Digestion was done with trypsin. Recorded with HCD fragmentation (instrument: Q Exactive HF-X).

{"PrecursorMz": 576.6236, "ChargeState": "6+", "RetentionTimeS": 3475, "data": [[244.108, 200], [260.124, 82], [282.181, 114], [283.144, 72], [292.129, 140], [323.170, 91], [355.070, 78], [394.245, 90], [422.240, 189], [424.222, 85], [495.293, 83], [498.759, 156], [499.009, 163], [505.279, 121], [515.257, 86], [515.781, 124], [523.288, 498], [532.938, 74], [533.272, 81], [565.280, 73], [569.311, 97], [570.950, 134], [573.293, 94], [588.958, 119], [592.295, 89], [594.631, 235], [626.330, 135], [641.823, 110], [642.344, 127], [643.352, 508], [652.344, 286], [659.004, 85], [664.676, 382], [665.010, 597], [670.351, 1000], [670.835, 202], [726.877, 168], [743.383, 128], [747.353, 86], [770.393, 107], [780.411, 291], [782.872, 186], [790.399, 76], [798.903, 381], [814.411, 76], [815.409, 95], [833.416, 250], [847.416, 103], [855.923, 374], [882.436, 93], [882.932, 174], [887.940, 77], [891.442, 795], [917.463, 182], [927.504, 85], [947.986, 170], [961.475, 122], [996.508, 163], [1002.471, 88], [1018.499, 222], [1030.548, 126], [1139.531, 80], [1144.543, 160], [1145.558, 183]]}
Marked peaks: y6 = 643.352, y7 = 780.411, y8 = 917.463, y9 = 1030.548, y9^2+ = 515.781, y10^2+ = 573.293, y11^2+ = 641.823, y13^2+ = 726.877, y14^2+ = 770.393, y15^2+ = 798.903, y15^3+ = 532.938, y16^2+ = 855.923, y16^3+ = 570.950, y17^2+ = 891.442, y17^3+ = 594.631, y18^2+ = 947.986, y19^2+ = 996.508, y19^3+ = 664.676, b5 = 424.222, b6 = 523.288, b7 = 670.351, b8 = 833.416, b9 = 961.475, b10 = 1018.499, y6-NH3 = 626.330, y15-NH3^2+ = 790.399, y16-NH3^2+ = 847.416, y17-H2O^2+ = 882.436, y17-NH3^2+ = 882.932, b6-H2O = 505.279, b7-H2O = 652.344, b8-H2O = 815.409, a6 = 495.293, internal-GW = 244.108, internal-SAT = 260.124, internal-PIA = 282.181, internal-YQ = 292.129, internal-PPAG = 323.170, internal-PPAGV = 422.240, internal-PPAGVF = 569.311, y15^3+ M+1 = 533.272, y19^3+ M+1 = 665.010
Interpretation: TPPAGVFYQGWSATPIANGSLGHDIHHPRGDAK 0.99
PTMs: none
Molecular formula: C155H228N46O45
Calculated mass: 3453.6967 Da
Mass error: +0.4 ppm
Explained intensity: 79%
Bonds covered: 19 of 32
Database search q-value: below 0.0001
Precursor neutral mass: 3453.698 Da
Order not shown by the fragments: T1-G5, W11-T14, L21-G22, P28-K33